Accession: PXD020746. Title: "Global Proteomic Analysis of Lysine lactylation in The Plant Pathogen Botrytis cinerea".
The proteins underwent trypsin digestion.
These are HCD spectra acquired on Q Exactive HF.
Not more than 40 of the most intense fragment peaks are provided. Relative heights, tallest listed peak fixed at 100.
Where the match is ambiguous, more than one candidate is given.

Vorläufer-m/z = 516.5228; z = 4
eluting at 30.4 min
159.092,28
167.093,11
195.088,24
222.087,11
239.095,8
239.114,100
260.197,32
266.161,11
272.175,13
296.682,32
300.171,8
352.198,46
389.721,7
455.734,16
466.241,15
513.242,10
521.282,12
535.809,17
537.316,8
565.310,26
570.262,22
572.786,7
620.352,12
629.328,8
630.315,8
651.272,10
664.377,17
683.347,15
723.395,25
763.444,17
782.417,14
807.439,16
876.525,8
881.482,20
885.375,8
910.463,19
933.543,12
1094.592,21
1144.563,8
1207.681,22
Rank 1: HKPSAVWLYAPHATEDLK
Reliability: probable
Matched intensity: 23%
Bond coverage: 7 of 17
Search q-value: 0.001
Neutral mass: 2062.062 Da
Assignments:
159.092,28 = immonium W
167.093,11 = unknown
195.088,24 = unknown
222.087,11 = unknown
239.095,8 = unknown
239.114,100 = unknown
260.197,32 = y2
266.161,11 = b2
272.175,13 = unknown
296.682,32 = unknown
300.171,8 = unknown
352.198,46 = unknown
389.721,7 = unknown
455.734,16 = y8²⁺
466.241,15 = unknown
513.242,10 = unknown
521.282,12 = b5
535.809,17 = unknown
537.316,8 = unknown
565.310,26 = unknown
570.262,22 = unknown
572.786,7 = y10²⁺
620.352,12 = b6
629.328,8 = y11²⁺
630.315,8 = unknown
651.272,10 = internal-PHATED
664.377,17 = unknown
683.347,15 = unknown
723.395,25 = unknown
763.444,17 = unknown
782.417,14 = unknown
807.439,16 = unknown
876.525,8 = unknown
881.482,20 = unknown
885.375,8 = unknown
910.463,19 = y8
933.543,12 = unknown
1094.592,21 = unknown
1144.563,8 = y10
1207.681,22 = unknown